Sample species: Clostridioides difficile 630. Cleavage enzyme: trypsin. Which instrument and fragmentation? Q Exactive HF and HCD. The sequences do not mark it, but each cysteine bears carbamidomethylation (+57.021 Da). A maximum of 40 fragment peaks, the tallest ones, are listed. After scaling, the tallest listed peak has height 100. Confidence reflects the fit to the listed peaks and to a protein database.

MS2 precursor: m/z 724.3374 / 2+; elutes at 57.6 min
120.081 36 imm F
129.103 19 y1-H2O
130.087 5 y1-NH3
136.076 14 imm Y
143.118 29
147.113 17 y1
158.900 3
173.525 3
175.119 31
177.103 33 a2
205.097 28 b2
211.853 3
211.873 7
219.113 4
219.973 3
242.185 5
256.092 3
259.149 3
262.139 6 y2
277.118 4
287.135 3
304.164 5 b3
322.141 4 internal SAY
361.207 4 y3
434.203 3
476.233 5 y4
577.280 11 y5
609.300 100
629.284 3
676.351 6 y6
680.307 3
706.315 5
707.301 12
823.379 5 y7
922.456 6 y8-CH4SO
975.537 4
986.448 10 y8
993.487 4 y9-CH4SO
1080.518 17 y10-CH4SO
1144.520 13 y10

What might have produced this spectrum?
GFVSAYM[+15.9949]VTDVDK
Estimated confidence: high
Lower-ranked matches: n/a